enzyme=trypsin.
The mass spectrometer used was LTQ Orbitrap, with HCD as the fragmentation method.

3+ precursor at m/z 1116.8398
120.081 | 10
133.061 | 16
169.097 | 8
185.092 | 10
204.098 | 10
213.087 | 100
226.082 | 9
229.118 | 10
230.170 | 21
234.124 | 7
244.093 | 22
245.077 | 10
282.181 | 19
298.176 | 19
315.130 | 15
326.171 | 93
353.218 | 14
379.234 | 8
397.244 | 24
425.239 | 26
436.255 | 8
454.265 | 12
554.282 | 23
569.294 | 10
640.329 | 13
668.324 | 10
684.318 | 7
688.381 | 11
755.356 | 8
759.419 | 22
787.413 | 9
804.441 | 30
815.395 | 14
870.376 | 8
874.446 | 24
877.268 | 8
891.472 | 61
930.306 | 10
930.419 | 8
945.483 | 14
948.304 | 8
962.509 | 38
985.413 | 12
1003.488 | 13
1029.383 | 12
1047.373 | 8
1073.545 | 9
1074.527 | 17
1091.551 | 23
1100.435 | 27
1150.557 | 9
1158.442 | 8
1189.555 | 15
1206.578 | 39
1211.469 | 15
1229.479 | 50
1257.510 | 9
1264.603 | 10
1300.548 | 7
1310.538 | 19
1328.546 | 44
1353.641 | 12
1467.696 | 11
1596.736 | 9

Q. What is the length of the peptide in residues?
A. It contains 29 residues.

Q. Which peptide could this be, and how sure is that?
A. APLATGEDDDDEVPDLVENFDEASK[TMT6plex]NEAN
Confidence: 0.99

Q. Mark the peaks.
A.
133.061,y1
204.098,y2
804.441,y5
891.472,y6
962.509,y7
1091.551,y8
1206.578,y9
1353.641,y10
1467.696,y11
1596.736,y12
169.097,b2
282.181,b3
353.218,b4
454.265,b5
640.329,b7
755.356,b8
870.376,b9
985.413,b10
1100.435,b11
1229.479,b12
1328.546,b13
315.130,y3-H2O
787.413,y5-NH3
874.446,y6-NH3
945.483,y7-NH3
1073.545,y8-H2O
1074.527,y8-NH3
1189.555,y9-NH3
668.324,y10-H2O++
436.255,b5-H2O
1211.469,b12-H2O
1310.538,b13-H2O
1300.548,a13
185.092,internal-PD-CO
213.087,internal-PD
226.082,internal-EN-H2O
229.118,internal-EV
244.093,internal-EN
245.077,internal-ED
326.171,internal-EVP
425.239,internal-VPDL
554.282,internal-PDLVE
569.294,internal-PLATGE
688.381,internal-SK[TMT6plex]NE
120.081,imm. F
230.170,whole tag

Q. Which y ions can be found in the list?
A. y1, y2, y5, y6, y7, y8, y9, y10, y11 and y12.